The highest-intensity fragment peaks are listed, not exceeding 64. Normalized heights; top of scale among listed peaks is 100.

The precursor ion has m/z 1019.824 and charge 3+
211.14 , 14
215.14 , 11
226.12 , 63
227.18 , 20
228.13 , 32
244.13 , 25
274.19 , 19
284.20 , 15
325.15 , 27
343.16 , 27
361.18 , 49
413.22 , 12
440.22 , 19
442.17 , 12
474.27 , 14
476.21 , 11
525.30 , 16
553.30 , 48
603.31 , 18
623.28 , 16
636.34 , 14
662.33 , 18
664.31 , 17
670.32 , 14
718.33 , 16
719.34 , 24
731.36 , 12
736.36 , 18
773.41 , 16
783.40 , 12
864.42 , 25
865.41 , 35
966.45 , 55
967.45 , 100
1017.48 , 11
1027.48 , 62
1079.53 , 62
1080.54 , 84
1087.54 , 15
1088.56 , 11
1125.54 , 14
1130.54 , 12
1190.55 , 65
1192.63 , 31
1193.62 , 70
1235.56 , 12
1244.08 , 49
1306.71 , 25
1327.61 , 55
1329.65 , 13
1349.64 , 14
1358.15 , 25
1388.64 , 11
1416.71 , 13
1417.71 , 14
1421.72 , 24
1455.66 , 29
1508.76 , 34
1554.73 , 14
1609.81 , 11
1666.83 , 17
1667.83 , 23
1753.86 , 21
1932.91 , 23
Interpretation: GDK(+58.01)PIWEQIGSSFVQHYYQLFDADR
Confidence: 0.65
Also possible: none
Fragment matches:
| m/z | ion |
|---|---|
| 361.18 | y3 |
| 476.21 | y4 |
| 623.28 | y5 |
| 664.31 | y10 2+ |
| 670.32 | b12-NH3 2+ |
| 719.34 | y6-NH3 |
| 736.36 | y6 |
| 864.42 | y7 |
| 1027.48 | y8 |
| 1087.54 | y18 2+ |
| 1125.54 | b9 |
| 1190.55 | y9 |
| 1327.61 | y10 |
| 1455.66 | y11 |
| 1554.73 | y12 |
| 1932.91 | y16 |

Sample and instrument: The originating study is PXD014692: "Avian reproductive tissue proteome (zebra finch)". Origin (species): Taeniopygia guttata. Sample details: run type: fraction series; extract: RIPA buffer protein extract, SDS-PAGE in-gel tryptic digest. enzyme=trypsin. Instrument and fragmentation method: Q Exactive, HCD.